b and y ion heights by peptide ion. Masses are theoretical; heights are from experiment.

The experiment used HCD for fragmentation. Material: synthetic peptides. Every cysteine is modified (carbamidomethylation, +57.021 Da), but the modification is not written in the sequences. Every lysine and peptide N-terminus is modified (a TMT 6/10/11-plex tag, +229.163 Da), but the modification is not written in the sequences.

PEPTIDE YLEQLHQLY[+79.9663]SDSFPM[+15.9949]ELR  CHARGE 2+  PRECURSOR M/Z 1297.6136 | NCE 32
175.119(40) [y1+]; 288.203(48) [y2+]; 393.234(54) [b1+]; 417.246(8) [y3+]; 506.318(34) [b2+]; 635.360(65) [b3+];
661.334(50) [y5+]; 749.371(8) [b9++]; 763.419(100) [b4+]; 808.402(13) [y6+]; 876.503(96) [b5+]; 895.434(71) [y7+];
1013.562(60) [b6+]; 1097.493(11) [y9+]; 1141.620(53) [b7+]; 1254.704(26) [b8+]; 1340.523(9) [y10+]; 1453.607(11) [y11+];
1699.793(33) [b11+]; 1718.724(16) [y13+]

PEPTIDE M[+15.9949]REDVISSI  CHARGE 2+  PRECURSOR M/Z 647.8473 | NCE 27
132.102(10) [y1+]; 219.134(35) [y2+]; 306.166(26) [y3+]; 389.192(96) [b4++]; 419.250(6) [y4+]; 438.726(35) [b5++];
495.268(65) [b6++]; 518.318(7) [y5+]; 533.307(3) [b2+]; 538.784(62) [b7++]; 582.300(100) [b8++]; 633.345(7) [y6+];
777.376(12) [b4+]; 876.445(6) [b5+]; 989.529(14) [b6+]; 1076.561(9) [b7+]; 1163.593(3) [b8+]

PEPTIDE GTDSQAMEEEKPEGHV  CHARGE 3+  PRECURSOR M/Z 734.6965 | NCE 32
255.145(12) [y2+]; 312.167(12) [y3+]; 448.264(11) [y6++]; 503.266(18) [b3+]; 512.785(5) [y7++]; 538.262(38) [y5+];
577.306(4) [y8++]; 590.298(5) [b4+]; 641.827(7) [y9++]; 707.348(5) [y10++]; 718.357(14) [b5+]; 789.394(30) [b6+];
832.914(100) [b11++]; 850.412(5) [y13++]; 895.520(7) [y6+]; 920.435(11) [b7+]; 945.961(23) [b13++]; 974.472(36) [b14++];
1049.477(7) [b8+]; 1153.605(5) [y8+]; 1178.520(5) [b9+]; 1282.648(5) [y9+]; 1307.562(7) [b10+]

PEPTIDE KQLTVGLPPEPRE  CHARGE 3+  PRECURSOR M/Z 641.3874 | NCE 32
148.060(2) [y1+]; 294.218(5) [b1++]; 314.158(2) [y5++]; 358.247(14) [b2++]; 362.685(23) [y6++]; 401.214(100) [y3+];
414.789(20) [b3++]; 465.313(34) [b4++]; 514.847(22) [b5++]; 543.358(75) [b6++]; 587.428(3) [b1+]; 599.900(74) [b7++];
627.310(10) [y5+]; 648.426(6) [b8++]; 715.487(2) [b2+]; 724.362(32) [y6+]; 761.474(18) [b10++]; 828.571(1) [b3+];
837.446(2) [y7+]; 894.468(11) [y8+]; 929.618(2) [b4+]; 993.536(4) [y9+]; 1028.687(2) [b5+]; 1085.708(6) [b6+];
1094.584(4) [y10+]; 1198.792(11) [b7+]; 1207.668(1) [y11+]

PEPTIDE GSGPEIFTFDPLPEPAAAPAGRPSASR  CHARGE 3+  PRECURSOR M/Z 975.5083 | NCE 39
175.119(9) [y1+]; 287.192(5) [b1+]; 374.224(6) [b2+]; 431.245(10) [b3+]; 449.746(5) [y9++]; 485.265(3) [y10++];
517.273(14) [y5+]; 520.783(2) [y11++]; 604.828(53) [y13++]; 657.341(43) [b5+]; 669.350(2) [y14++]; 717.876(44) [y15++];
770.425(38) [b6+]; 774.418(5) [y16++]; 822.944(100) [y17++]; 898.485(7) [y9+]; 917.493(17) [b7+]; 1018.541(7) [b8+];
1040.560(1) [y11+]; 1165.609(4) [b9+]; 1208.649(9) [y13+]; 1280.636(41) [b10+]; 1375.703(2) [b26++]; 1434.745(7) [y15+];
1490.773(3) [b12+]; 1644.882(4) [y17+]